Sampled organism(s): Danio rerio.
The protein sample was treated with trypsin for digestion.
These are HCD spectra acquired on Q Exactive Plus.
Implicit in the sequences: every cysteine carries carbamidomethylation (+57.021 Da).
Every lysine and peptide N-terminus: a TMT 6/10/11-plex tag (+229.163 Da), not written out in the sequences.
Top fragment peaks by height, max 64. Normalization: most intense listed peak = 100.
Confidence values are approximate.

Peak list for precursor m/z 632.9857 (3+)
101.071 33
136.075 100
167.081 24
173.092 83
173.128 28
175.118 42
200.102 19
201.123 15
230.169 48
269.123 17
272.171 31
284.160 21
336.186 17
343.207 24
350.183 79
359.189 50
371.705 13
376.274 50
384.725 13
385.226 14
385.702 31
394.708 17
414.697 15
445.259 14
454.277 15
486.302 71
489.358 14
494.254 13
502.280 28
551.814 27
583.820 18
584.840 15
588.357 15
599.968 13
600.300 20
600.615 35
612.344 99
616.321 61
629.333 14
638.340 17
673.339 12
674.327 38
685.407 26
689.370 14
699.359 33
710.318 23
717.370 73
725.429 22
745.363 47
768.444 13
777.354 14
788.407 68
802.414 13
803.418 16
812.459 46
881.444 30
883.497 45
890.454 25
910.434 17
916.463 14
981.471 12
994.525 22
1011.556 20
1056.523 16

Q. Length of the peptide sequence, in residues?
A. Length: 16 residues.

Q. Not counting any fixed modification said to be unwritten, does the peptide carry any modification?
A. Yes. Modification entry: phosphorylation on S12.

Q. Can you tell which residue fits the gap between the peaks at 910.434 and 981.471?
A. The spacing of 71.037 matches alanine (A), whose residue mass is 71.037.

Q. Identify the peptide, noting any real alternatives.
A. NTGNTAQASIGS[+79.9663]PLTR, 0.99

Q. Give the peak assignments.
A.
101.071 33 imm Q
136.075 100 none
167.081 24 none
173.092 83 none
173.128 28 none
175.118 42 y1+
200.102 19 none
201.123 15 none
230.169 48 whole tag
269.123 17 none
272.171 31 none
284.160 21 none
336.186 17 none
343.207 24 none
350.183 79 none
359.189 50 none
371.705 13 none
376.274 50 none
384.725 13 none
385.226 14 none
385.702 31 none
394.708 17 none
414.697 15 none
445.259 14 b2+
454.277 15 none
486.302 71 y4+
489.358 14 none
494.254 13 none
502.280 28 b3+
551.814 27 none
583.820 18 none
584.840 15 none
588.357 15 none
599.968 13 none
600.300 20 none
600.615 35 none
612.344 99 y6-H3PO4+
616.321 61 b4+
629.333 14 none
638.340 17 none
673.339 12 none
674.327 38 none
685.407 26 none
689.370 14 a5+
699.359 33 b5-H2O+
710.318 23 y6+
717.370 73 b5+
725.429 22 y7-H3PO4+
745.363 47 none
768.444 13 none
777.354 14 none
788.407 68 b6+
802.414 13 none
803.418 16 none
812.459 46 y8-H3PO4+
881.444 30 none
883.497 45 y9-H3PO4+
890.454 25 none
910.434 17 y8+
916.463 14 b7+
981.471 12 y9+
994.525 22 none
1011.556 20 y10-H3PO4+
1056.523 16 b9-H2O+

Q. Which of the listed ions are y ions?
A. y1, y4, y6, y8 and y9.

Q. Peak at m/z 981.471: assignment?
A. Peak at m/z 981.471, assigned y9+: the last 9 residues (ASIGSPLTR), charge 1+.

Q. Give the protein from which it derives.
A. CLIP-associating protein 2 (clasp2, Q6NYW6), residues 889 to 904.